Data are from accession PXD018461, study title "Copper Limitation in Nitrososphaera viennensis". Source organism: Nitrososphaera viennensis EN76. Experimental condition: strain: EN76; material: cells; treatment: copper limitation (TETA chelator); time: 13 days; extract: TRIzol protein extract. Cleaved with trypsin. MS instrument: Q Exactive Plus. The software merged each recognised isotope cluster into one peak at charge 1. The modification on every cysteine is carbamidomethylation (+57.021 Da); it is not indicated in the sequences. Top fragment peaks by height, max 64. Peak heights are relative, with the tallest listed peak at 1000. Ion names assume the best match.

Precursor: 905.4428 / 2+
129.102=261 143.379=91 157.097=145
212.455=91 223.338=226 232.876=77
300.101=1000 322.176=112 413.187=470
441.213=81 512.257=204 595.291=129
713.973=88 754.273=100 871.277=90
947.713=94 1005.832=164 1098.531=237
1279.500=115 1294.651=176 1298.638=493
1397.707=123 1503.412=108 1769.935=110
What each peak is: 129.102 [y1-18], 157.097 [VG internal], 300.101 [b2], 413.187 [b3], 512.257 [b4], 595.291 [b5-18], 1098.531 [y11], 1298.638 [y13], 1397.707 [y14]
Best match: [Acetyl]-PCLVTVGGFFGDEGKGK, 90%
PTMs: acetylation on the N-terminus
Chemical formula: C81H124N20O25S
Precursor mass error: -3.1 ppm
Cleavages seen: 4 of 16
From protein: Adenylosuccinate synthetase (purA, A0A060HL88)
Position in protein: 2-18
Neutral mass: 1808.871 Da
Stretches of unproven order: P1-C2, T5-V6, G7-K17